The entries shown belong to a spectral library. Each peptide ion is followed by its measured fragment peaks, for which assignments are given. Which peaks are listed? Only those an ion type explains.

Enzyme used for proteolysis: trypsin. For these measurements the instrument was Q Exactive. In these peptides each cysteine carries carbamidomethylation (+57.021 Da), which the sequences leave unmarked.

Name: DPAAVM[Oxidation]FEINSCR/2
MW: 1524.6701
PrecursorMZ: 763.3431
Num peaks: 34
169.097 12 internal PA
171.113 6 internal AV
175.119 20 y1
185.092 25 a2
213.087 41 b2
240.134 13 internal PAA
242.150 4 internal AAV
247.111 5 internal VM[Oxidation]
256.129 5 a3
266.114 21 b3-H2O
284.124 100 b3
318.151 7 internal AVM[Oxidation]
327.167 10 a4
335.149 4 y2
337.150 7 b4-H2O
339.202 6 internal PAAV
355.161 84 b4
422.182 10 y3
426.238 6 a5
454.230 23 b5
519.196 4 y4-NH3
536.224 22 y4
601.264 12 b6
649.310 28 y5
778.351 29 y6
925.420 56 y7
1008.458 56 y8-CH4SO
1072.456 43 y8
1107.526 48 y9-CH4SO
1171.525 28 y9
1178.564 28 y10-CH4SO
1242.563 19 y10
1249.602 13 y11-CH4SO
1313.598 8 y11
P(correct): 0.99

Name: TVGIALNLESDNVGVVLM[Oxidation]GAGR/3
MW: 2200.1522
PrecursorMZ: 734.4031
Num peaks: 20
173.129 73 a2
175.119 35 y1
201.123 59 b2
232.140 18 y2
240.135 19 b3-H2O
242.150 20 internal GIA
258.145 67 b3
302.150 31 y6-NH3²⁺
360.198 55 y4
401.220 22 y8-NH3²⁺
424.251 16 b5-H2O
443.232 20 y5-CH4SO
507.235 41 y5
556.319 46 y6-CH4SO
620.318 65 y6
655.388 45 y7-CH4SO
719.386 75 y7
811.480 91 y9-CH4SO
875.475 100 y9
1227.620 19 b12
P(correct): 0.90